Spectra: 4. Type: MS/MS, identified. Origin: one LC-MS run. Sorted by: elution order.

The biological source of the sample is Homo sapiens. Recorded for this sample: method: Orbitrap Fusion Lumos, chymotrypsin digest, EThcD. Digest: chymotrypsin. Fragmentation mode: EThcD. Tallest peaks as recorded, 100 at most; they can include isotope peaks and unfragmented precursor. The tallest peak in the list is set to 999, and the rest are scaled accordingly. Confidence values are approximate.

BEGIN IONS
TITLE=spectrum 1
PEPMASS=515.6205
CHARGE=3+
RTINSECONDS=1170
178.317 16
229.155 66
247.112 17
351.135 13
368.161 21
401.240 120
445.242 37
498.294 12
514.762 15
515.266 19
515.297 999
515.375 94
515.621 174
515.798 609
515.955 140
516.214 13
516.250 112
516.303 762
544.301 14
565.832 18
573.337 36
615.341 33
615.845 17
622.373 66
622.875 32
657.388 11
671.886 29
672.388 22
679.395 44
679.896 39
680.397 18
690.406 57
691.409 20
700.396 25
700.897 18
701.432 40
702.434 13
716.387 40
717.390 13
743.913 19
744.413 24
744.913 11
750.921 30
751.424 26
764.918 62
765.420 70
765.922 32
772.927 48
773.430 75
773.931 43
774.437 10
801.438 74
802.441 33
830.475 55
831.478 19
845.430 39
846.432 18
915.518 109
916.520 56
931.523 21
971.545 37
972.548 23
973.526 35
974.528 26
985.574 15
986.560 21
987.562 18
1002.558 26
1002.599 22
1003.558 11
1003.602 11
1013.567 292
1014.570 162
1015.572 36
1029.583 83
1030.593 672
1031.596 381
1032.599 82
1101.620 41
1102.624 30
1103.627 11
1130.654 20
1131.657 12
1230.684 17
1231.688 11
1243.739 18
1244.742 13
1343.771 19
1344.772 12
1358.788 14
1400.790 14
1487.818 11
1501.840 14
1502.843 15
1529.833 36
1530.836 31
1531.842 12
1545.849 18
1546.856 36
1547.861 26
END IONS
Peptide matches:
1. EGIQKKETAKINW [confident]
Elemental formula: C69H113N19O21
Precursor error: +2.5 ppm
Bonds covered: 11 of 12
Marked peaks:
y11	1358.788
z4	544.301
z5	615.341
z6	716.387
z7	845.430
z8	973.526
z9	1101.620
z11^2	671.886
z12^2	700.396
c4	445.242
c5	573.337
c6	701.432
c7	830.475
c8	931.523
c9	1002.558
c10	1130.654
c10^2	565.832
c11	1243.739
c11^2	622.373
c12^2	679.395
z6+H	717.390
z7+H	846.432
z8+H	974.528
z9+H	1102.624
z10+H	1230.684
z11+H	1343.771
z12+H	1400.790
p^3	515.621
p^2	772.927
p^3+i	515.955
c11^2+i	622.875
z11^2+i	672.388
c12^2+i	679.896
c12^2+2i	680.397
z12^2+i	700.897
c6+i	702.434
p^2+i	773.430
p^2+2i	773.931
p^2+3i	774.437
c7+i	831.478
c9+i	1003.558
z9+H+i	1103.627
c10+i	1131.657
z10+H+i	1231.688
c11+i	1244.742
z11+H+i	1344.772

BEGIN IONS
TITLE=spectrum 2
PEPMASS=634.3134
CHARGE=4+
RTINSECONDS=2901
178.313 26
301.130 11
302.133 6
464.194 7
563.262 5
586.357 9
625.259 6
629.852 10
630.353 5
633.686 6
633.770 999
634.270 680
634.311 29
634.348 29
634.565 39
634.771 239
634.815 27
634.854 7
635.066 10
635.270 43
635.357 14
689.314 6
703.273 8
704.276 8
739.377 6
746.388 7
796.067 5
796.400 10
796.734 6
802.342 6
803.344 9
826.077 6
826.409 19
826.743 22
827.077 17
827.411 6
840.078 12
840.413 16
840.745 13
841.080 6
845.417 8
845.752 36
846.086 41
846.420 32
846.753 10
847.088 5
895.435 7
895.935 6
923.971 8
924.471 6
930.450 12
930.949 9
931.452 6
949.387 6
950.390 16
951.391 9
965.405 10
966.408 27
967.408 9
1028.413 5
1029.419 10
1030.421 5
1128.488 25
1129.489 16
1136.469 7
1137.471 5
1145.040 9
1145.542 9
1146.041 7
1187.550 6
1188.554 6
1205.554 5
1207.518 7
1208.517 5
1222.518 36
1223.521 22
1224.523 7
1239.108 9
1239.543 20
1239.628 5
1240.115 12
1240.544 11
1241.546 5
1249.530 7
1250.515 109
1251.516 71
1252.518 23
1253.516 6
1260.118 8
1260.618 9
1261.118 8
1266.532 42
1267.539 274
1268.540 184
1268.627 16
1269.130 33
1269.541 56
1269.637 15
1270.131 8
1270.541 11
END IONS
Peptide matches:
1. TKLPEC(cam)REVKC(cam)PFPSRPDNGF [confident]
Elemental formula: C110H172N32O33S2
Precursor error: +1.5 ppm
Bonds covered: 6 of 20
Marked peaks:
z6	689.314
z15^2	895.435
z19^2	1145.040
c5	586.357
c6	746.388
c10^2	629.852
c15^2	923.971
c20^3	796.067
p^4	634.311
p^3	845.417
c10^2+i	630.353
p^4+i	634.565
p^4+2i	634.815
p^4+3i	635.066
c20^3+i	796.400
c20^3+2i	796.734
z15^2+i	895.935
c15^2+i	924.471
z19^2+i	1145.542
z19^2+2i	1146.041

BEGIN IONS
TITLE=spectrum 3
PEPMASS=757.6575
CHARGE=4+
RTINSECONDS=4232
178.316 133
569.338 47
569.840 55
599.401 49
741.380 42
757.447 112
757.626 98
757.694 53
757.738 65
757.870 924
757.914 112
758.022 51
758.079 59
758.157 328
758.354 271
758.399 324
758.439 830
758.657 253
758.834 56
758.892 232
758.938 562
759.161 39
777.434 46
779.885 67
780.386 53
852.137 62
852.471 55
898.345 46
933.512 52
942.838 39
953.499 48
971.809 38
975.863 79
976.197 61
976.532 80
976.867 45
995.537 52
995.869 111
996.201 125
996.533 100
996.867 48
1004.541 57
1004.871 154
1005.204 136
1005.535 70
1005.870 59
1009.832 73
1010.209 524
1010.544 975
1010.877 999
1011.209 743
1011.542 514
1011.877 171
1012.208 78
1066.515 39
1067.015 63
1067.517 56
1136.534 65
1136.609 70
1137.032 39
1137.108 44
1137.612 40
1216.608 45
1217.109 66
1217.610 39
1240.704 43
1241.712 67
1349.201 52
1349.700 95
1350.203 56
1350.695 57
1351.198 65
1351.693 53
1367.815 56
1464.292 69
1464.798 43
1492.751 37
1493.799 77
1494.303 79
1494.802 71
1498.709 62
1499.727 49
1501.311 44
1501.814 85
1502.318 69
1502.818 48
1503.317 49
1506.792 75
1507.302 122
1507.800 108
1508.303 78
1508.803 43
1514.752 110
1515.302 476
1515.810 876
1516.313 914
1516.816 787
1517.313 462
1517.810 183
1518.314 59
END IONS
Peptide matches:
1. SVKKPPSVTPIFLEPPPKEEGAPGAPEQT [fairly confident]
Elemental formula: C138H219N33O43
Precursor error: +1.5 ppm
Bonds covered: 3 of 28
Marked peaks:
z26^2	1349.201
b25^3	852.137
c28^3	975.863
b25^3+i	852.471
c28^3+i	976.197
c28^3+2i	976.532
c28^3+3i	976.867
z26^2+i	1349.700
z26^2+2i	1350.203
z26^2+3i	1350.695

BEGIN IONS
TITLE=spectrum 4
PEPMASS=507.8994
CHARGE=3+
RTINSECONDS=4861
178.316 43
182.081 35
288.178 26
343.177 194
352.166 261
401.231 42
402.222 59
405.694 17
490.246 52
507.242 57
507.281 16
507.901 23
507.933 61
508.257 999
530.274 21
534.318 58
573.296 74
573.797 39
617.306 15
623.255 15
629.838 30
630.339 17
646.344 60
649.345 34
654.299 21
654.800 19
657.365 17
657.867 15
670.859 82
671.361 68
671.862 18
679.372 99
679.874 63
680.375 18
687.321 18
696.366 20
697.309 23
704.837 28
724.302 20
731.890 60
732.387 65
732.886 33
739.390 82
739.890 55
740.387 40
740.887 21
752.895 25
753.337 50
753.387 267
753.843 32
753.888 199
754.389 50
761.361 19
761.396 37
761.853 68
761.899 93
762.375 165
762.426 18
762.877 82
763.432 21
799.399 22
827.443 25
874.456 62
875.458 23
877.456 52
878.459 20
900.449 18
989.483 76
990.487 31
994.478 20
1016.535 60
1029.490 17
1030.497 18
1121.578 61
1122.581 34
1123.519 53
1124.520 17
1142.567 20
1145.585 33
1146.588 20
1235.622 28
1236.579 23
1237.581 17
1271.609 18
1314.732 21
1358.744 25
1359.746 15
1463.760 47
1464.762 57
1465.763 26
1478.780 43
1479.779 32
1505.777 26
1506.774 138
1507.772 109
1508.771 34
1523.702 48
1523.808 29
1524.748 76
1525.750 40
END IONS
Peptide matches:
1. DVMMETENRLHF [fairly confident]
Elemental formula: C64H100N18O21S2
Precursor error: +0.8 ppm
Bonds covered: 6 of 11
Marked peaks:
y10^2	654.299
z6	799.399
z7	900.449
z8	1029.490
c5	623.255
c6	724.302
c10	1236.579
c11^2	687.321
z5+H	671.361
z8+H	1030.497
p^3	507.901
y10^2+i	654.800
c10+i	1237.581